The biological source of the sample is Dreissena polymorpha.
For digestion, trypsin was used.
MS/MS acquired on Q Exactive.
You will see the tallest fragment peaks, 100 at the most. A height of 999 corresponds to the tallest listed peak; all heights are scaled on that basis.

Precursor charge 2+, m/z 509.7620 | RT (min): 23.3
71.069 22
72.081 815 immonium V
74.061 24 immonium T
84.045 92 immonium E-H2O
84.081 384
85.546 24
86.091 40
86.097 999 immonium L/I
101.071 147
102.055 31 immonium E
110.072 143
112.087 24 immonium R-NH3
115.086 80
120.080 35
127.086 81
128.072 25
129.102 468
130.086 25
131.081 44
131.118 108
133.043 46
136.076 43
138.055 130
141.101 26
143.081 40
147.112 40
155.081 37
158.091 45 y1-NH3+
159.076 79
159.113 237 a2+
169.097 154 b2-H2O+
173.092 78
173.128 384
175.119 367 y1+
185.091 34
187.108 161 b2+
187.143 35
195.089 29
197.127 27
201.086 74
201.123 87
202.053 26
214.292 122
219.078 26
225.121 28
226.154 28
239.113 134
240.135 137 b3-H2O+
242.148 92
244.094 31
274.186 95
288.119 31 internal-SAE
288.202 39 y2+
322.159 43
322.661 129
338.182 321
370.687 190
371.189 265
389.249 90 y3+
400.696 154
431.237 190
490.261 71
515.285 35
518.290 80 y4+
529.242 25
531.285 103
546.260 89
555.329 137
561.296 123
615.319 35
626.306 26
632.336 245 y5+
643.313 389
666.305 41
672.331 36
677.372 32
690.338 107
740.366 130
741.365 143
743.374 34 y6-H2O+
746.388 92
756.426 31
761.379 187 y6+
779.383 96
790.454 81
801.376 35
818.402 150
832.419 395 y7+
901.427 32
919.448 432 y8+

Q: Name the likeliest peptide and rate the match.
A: VSAENETLR
Estimated confidence: confident

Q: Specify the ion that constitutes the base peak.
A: The peak at m/z 86.097 is the ion immonium L/I, which here means the immonium ion of leucine or isoleucine.

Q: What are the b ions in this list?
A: b2.

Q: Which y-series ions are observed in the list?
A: y1, y2, y3, y4, y5, y6, y7 and y8.

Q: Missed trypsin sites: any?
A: Missed cleavages: none.